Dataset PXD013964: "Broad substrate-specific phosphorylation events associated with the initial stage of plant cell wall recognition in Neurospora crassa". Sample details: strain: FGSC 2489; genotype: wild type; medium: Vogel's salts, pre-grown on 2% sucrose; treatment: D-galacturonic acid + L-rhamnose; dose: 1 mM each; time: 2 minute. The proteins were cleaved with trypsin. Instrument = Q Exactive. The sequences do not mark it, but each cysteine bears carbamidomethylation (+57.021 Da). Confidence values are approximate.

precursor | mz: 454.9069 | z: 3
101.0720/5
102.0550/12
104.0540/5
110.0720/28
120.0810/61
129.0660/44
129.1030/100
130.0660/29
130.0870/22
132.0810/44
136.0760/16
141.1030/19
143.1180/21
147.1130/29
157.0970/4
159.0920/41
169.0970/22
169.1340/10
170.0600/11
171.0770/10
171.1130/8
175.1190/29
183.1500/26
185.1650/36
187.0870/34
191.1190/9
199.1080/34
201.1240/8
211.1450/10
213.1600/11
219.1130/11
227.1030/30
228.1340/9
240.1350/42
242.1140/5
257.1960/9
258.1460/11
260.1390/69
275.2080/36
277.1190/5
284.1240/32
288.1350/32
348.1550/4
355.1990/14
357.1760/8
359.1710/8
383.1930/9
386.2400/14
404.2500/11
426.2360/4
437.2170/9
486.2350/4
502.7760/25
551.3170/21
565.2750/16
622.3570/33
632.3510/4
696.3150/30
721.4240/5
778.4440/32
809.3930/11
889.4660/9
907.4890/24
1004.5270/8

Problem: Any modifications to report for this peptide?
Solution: None.

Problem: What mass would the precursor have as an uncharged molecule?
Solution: Result 1361.699 Da; calc: (m/z − 1.00728) × 3.

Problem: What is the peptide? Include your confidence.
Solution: TWAPEGVAFEKK (high)

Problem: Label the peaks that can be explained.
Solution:
147.1130 → y(1)
275.2080 → y(2)
404.2500 → y(3)
551.3170 → y(4)
622.3570 → y(5)
721.4240 → y(6)
778.4440 → y(7)
907.4890 → y(8)
502.7760 → y(9)²⁺
288.1350 → b(2)
359.1710 → b(3)
129.1030 → y(1)-H2O
130.0870 → y(1)-NH3
257.1960 → y(2)-H2O
386.2400 → y(3)-H2O
260.1390 → a(2)
228.1340 → int(GVA)
284.1240 → int(PEG)
348.1550 → int(AFE)
357.1760 → int(EGVA)
383.1930 → int(PEGV)
102.0550 → imm(E)
120.0810 → imm(F)
159.0920 → imm(W)

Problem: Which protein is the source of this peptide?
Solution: Serine--tRNA ligase, cytoplasmic (NCU01443, Q7RWF9), residues 130 to 141.